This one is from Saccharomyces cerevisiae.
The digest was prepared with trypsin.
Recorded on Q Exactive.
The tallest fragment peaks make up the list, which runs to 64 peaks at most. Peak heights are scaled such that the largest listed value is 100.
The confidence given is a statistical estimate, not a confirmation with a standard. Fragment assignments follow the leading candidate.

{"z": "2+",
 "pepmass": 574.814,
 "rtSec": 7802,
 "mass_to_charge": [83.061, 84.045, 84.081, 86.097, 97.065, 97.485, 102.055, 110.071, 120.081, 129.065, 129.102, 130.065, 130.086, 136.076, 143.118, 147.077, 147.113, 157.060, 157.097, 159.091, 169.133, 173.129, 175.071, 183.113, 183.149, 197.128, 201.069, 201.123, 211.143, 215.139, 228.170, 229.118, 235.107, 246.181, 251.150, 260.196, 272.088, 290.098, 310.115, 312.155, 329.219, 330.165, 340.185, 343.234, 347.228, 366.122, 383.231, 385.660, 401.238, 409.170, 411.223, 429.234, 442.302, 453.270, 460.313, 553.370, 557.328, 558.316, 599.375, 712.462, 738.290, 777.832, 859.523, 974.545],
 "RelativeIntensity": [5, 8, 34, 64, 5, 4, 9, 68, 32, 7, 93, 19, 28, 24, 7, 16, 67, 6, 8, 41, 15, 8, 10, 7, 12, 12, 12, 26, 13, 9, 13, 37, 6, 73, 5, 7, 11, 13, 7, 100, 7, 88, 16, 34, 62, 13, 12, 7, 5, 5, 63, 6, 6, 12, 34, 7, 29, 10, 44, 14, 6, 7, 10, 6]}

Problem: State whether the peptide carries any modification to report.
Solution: None.

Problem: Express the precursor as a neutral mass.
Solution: From (m/z − 1.00728) × 2 we get 1147.613 Da.

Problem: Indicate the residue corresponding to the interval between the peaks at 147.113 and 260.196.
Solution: The interval measures 113.083 and matches leucine or isoleucine (L/I), residue mass 113.084.

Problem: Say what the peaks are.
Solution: {"147.113": "y1 +K", "260.196": "y2 +L", "599.375": "y5 +PIE", "712.462": "y6 +L", "859.523": "y7 +F", "974.545": "y8 +D", "175.071": "b2 +SS", "290.098": "b3 +D", "129.102": "y1-H2O", "130.086": "y1-NH3", "157.060": "b2-H2O", "272.088": "b3-H2O", "147.077": "a2", "340.185": "int(PIE)", "453.270": "int(LPIE)", "84.045": "immonium E-H2O", "84.081": "immonium K-NH3", "86.097": "immonium L/I", "102.055": "immonium E", "120.081": "immonium F"}

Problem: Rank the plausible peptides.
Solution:
1) SSDFLPIELK	0.99

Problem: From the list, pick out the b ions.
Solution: b2 and b3.

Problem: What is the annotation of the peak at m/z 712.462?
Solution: What appears at m/z 712.462 is y6, namely the last 6 residues (LPIELK), charge 1+.